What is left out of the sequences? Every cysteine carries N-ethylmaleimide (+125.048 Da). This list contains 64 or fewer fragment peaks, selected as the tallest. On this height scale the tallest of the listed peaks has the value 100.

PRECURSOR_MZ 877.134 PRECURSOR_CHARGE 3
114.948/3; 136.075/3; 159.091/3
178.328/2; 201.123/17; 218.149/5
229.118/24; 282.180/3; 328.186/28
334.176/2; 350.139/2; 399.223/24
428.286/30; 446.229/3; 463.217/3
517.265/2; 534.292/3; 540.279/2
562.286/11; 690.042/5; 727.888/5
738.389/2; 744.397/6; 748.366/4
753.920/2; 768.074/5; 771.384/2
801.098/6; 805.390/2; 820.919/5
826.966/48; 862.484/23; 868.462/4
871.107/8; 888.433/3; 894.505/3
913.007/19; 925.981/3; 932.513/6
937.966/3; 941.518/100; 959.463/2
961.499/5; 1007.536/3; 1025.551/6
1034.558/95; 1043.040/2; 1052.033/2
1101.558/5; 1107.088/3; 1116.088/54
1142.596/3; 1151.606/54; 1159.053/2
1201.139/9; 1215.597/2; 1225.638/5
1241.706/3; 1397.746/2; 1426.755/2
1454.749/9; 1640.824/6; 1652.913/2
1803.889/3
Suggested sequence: DLVAYWGTAPTGRPHLGYFVPLAK
Confidence: confident
PTMs: none
Chemical formula: C126H185N31O31
Monoisotopic mass: 2628.3853 Da
Intensity explained: 85%
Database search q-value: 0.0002
Neutral mass: 2628.380 Da
Order not fixed by the main ion series: D1-L2, P10-R13, P14-L16, G17-F19, P21-L22, A23-K24
Explained peaks:
136.075 imm(Y)
159.091 imm(W)
201.123 a2
218.149 y2
229.118 b2
282.180 internal PLA
328.186 b3
334.176 internal VAY
399.223 b4
428.286 y4
534.292 a5
562.286 b5
748.366 b6
768.074 y21^3
801.098 y22^3
805.390 b7
826.966 y15^2
862.484 y16^2
894.505 y8
913.007 y17^2
932.513 y18-H2O^2
941.518 y18^2
959.463 b9-H2O
1025.551 y19-H2O^2
1034.558 y19^2
1052.033 b19^2
1101.558 b20^2
1107.088 y20-H2O^2
1116.088 y20^2
1142.596 y21-H2O^2
1151.606 y21^2
1201.139 y22^2
1241.706 y11
1652.913 y15

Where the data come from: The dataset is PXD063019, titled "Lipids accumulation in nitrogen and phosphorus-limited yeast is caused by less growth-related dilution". Species listed for the study: Yarrowia lipolytica and Rhodotorula toruloides. Recorded for this sample: strain: IFO0880; material: cells; method: label-free data-dependent acquisition, Orbitrap Fusion Lumos. Digestion: trypsin. Acquired with HCD fragmentation.